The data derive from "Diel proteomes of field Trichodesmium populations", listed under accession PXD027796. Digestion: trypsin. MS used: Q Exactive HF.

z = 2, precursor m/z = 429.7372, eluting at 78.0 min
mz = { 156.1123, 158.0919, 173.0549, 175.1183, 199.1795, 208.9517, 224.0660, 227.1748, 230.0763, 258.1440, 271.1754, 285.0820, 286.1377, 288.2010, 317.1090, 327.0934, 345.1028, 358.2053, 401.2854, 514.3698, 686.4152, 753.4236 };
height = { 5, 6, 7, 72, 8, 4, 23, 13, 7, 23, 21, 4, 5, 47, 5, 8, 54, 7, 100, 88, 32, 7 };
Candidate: [Carbamidomethyl]-DGDIILR [80%]; D[Carbamidomethyl]GDIILR [5%]
Same sequence; the site is what is uncertain.
Precursor neutral mass: 857.460 Da
Identified fragments, assuming the first:
158.0919  y1-NH3+
173.0549  b1+
175.1183  y1+
199.1795  int(II-CO)
227.1748  int(II)
230.0763  b2+
271.1754  y2-NH3+
286.1377  int(GDI)
288.2010  y2+
317.1090  a3+
327.0934  b3-H2O+
345.1028  b3+
401.2854  y3+
514.3698  y4+
686.4152  y6+